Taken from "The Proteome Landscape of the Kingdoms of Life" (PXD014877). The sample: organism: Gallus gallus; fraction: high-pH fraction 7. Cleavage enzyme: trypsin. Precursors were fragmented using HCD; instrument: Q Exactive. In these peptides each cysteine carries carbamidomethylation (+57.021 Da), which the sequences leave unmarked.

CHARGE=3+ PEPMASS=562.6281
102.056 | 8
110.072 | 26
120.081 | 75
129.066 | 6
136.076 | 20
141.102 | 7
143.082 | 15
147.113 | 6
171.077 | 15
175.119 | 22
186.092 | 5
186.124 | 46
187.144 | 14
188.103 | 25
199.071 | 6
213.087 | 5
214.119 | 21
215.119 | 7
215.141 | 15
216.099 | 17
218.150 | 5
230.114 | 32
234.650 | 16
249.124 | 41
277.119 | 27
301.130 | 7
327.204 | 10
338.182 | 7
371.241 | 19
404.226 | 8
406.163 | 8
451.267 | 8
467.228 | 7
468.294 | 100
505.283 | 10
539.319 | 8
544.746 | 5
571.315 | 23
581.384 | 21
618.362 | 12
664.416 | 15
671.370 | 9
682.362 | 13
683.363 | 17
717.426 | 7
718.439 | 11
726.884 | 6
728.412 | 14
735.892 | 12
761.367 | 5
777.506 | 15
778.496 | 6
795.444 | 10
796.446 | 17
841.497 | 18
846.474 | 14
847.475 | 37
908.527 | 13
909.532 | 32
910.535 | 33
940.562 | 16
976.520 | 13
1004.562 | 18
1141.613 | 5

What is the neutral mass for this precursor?
From (m/z − 1.00728) × 3 we get 1684.862 Da.

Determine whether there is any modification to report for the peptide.
Yes, modified as follows: oxidation on M9.

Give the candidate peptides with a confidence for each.
NTESIHYLM(+15.99)LPPVR - 99%

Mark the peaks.
y4: 468.294
y3(2+): 186.124
imm(H): 110.072
a2: 188.103
y9(2+): 571.315
y1: 175.119
y5: 581.384
imm(Y): 136.076
y3: 371.241
y8: 1004.562
y7: 841.497
b2: 216.099
y4(2+): 234.650
y8-CH4SO: 940.562
y6-CH4SO: 664.416
y6: 728.412
y12(2+): 735.892
y11(2+): 671.370
y9-CH4SO(2+): 539.319
y4-NH3: 451.267
imm(E): 102.056
internal ESIH: 467.228
internal SIH: 338.182
y12-H2O(2+): 726.884
b2-NH3: 199.071
b9-NH3(2+): 544.746
y9: 1141.613
Another precursor seems to contribute: FEEVLTWAK, charge 2, m/z 561.80; its peaks: y1 147.113, y2 218.150, b2 277.119, b3 406.163, y5 618.362, y6 717.426, y7 846.474